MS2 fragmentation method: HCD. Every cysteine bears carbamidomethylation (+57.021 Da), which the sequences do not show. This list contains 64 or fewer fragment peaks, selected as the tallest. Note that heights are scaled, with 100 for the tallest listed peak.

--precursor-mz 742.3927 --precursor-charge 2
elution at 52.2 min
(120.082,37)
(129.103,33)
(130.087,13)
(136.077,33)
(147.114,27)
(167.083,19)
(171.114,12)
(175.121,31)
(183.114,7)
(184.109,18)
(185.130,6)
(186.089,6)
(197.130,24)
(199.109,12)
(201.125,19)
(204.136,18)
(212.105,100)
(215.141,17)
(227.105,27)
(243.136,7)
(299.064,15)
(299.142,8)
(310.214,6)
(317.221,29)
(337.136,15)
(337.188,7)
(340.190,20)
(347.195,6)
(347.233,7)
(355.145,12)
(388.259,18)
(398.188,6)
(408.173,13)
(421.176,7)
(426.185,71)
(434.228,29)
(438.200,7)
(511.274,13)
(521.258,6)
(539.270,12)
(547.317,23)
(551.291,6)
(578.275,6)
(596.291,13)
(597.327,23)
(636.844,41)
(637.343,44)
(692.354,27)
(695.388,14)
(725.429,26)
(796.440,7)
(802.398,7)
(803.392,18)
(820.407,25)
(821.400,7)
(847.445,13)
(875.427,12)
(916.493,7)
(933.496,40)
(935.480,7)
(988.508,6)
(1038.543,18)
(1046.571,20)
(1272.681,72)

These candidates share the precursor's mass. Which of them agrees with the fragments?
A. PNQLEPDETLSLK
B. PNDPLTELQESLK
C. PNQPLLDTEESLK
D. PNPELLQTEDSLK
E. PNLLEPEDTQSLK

(D)

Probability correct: 0.99
Matched peaks: 129.103 -> y1-H2O; 130.087 -> y1-NH3; 147.114 -> y1; 184.109 -> a2; 212.105 -> b2; 340.190 -> internal PEL; 347.233 -> y3; 421.176 -> b4-NH3; 438.200 -> b4; 551.291 -> b5; 636.844 -> y11++; 637.343 -> y11++ isotope; 692.354 -> y6; 802.398 -> y7-H2O; 803.392 -> y7-NH3; 820.407 -> y7; 933.496 -> y8; 1046.571 -> y9; 1272.681 -> y11